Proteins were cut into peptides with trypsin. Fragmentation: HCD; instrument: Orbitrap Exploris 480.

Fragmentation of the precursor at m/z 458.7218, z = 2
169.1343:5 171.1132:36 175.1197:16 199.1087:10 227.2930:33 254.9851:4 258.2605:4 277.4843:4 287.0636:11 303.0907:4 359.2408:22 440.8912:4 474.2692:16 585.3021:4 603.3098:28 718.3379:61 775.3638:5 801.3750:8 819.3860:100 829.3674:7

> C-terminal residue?
Residue: arginine (R).

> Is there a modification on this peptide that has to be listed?
No, none.

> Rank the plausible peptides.
PTDEDAIR, 0.99

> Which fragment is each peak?
171.1132 a2; 175.1197 y1; 199.1087 b2; 359.2408 y3; 474.2692 y4; 585.3021 y5-H2O; 603.3098 y5; 718.3379 y6; 801.3750 y7-H2O; 819.3860 y7

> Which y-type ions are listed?
y1, y3, y4, y5, y6 and y7.

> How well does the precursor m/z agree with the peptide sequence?
The calculated m/z is 458.7222, so the error is -0.8 ppm.

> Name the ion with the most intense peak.
The signal at m/z 819.3860 corresponds to y7, namely the last 7 residues (TDEDAIR), charge 1+.